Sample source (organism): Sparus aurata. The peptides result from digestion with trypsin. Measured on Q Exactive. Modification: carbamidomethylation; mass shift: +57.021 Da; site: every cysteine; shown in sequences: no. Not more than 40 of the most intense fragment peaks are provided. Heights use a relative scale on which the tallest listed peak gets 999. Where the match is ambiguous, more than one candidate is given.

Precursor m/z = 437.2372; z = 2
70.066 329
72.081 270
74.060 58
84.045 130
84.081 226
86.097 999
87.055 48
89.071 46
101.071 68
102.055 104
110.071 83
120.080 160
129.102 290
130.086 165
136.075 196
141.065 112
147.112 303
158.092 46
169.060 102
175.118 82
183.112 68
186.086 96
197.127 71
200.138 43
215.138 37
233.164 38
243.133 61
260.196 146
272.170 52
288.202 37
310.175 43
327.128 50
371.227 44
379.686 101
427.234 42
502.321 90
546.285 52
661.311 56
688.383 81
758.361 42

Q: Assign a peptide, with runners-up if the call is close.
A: ANGELELK
How sure: very strong

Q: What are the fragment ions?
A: 86.10 -> immonium L/I, 147.11 -> y1+, 129.10 -> y1-H2O+, 84.08 -> immonium K-NH3, 130.09 -> y1-NH3+, 260.20 -> y2+, 84.05 -> immonium E-H2O, 102.06 -> immonium E, 169.06 -> b2-NH3+, 186.09 -> b2+, 502.32 -> y4+, 688.38 -> y6+, 243.13 -> int(EL), 87.06 -> immonium N, 158.09 -> a2+, 371.23 -> y3-H2O+, 215.14 -> int(EL-CO)

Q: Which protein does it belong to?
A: Keratin, type I cytoskeletal 13-like (LOC115576003, A0A671WE89), residues 125 to 132 (other genes whose proteins hold it: 1).

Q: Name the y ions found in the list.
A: y1, y2, y4 and y6.

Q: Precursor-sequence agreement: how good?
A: Calc. m/z 437.2374, error -0.6 ppm.